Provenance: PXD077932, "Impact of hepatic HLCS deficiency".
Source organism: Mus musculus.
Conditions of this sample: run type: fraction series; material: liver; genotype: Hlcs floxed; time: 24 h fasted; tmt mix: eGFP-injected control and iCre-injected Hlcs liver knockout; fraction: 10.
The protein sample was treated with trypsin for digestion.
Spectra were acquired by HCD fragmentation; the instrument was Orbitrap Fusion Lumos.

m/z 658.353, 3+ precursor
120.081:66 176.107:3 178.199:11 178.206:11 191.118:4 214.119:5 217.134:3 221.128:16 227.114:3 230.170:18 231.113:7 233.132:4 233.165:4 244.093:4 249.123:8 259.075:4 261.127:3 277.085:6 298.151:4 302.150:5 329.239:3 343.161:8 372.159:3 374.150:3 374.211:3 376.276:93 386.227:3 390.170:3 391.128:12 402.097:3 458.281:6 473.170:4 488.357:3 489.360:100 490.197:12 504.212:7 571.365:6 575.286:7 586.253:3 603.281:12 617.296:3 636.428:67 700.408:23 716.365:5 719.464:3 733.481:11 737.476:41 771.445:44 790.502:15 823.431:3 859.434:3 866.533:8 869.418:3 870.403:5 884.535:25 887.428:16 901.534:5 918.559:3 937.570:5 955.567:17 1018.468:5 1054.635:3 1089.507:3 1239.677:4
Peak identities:
* 489.360 = y2
* 376.276 = y1
* 636.428 = y3
* 120.081 = imm. F
* 737.476 = y4
* 230.170 = cleaved tag
* 221.128 = internal FT-CO
* 887.428 = b9
* 391.128 = internal NEM(+15.99)
* 603.281 = b5
* 490.197 = b4
* 249.123 = internal FT
* 343.161 = b3
* 866.533 = y5-H2O
* 504.212 = internal NEM(+15.99)I
* 231.113 = internal FT-H2O
* 575.286 = a5
* 277.085 = internal EM(+15.99)
* 937.570 = y6-H2O
* 214.119 = b2
* 716.365 = b6
* 1018.468 = b10
* 870.403 = b9-NH3
* 259.075 = internal EM(+15.99)-H2O
* 473.170 = b4-NH3
* 1239.677 = y10-H2O
* 244.093 = internal NE
* 233.132 = internal M(+15.99)I-CO
* 823.431 = b9-CH4SO
* 586.253 = b5-NH3
* 374.211 = internal M(+15.99)II
* 1089.507 = b11
* 859.434 = a9
* 869.418 = b9-H2O
* 719.464 = y4-H2O
* 390.170 = internal EM(+15.99)I
* 261.127 = internal M(+15.99)I
* 372.159 = internal EM(+15.99)I-H2O
Assignment: VNEM(+15.99)IIGGGMAFTFLK(+229.16) (prob. 99%)
Molecular formula: C87[13C]4H146N19[15N]O24S2
Calculated mass: 1972.0365 Da
Cleavages seen: 12 of 15
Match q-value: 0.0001
Stretches of unproven order: V1-N2